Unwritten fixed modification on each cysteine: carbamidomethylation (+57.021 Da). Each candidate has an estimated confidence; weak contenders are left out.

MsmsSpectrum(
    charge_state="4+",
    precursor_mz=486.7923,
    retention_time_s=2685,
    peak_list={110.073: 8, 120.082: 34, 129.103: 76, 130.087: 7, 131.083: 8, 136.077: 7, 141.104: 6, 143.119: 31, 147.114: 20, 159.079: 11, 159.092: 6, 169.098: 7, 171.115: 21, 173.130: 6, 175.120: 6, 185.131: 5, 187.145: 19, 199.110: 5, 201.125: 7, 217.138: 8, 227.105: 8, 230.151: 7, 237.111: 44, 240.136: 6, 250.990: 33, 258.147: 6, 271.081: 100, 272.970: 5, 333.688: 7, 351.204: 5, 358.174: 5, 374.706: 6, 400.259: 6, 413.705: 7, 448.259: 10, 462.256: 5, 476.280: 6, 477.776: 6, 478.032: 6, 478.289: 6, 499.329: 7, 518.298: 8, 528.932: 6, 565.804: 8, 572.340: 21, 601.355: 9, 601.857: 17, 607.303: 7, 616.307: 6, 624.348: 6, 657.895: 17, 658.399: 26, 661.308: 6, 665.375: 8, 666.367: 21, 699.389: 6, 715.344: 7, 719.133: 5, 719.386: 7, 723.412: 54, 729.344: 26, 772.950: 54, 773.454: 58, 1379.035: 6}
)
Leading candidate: TKAVVMLNRIVEKESVK (0.99)
Molecular formula: C85H154N24O25S
Monoisotopic mass: 1943.1238 Da
Matched intensity: 39%
Bond coverage: 8 of 16
Protein: Tyrosine-protein phosphatase non-receptor type 2 (PTPN2, P17706)
Residues: 106-122
Species: Homo sapiens
Residues the ladder does not order: T1-K2, A3-V4, N8-V11, E12-K13, E14-V16
Fragment annotation: 129.103 = y1-H2O, 130.087 = y1-NH3, 147.114 = y1, 230.151 = b2, 351.204 = y6-H2O 2+, 400.259 = b4, 462.256 = y4, 499.329 = b5, 572.340 = y15 3+, 601.355 = y10 2+, 657.895 = y11 2+, 658.399 = y11 2+ iso1, 719.386 = y6, 723.412 = y12 2+, 772.950 = y13 2+, 773.454 = y13 2+ iso1

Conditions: Biological source: Homo sapiens. The enzyme used for digestion was trypsin. Method used for fragmentation: HCD.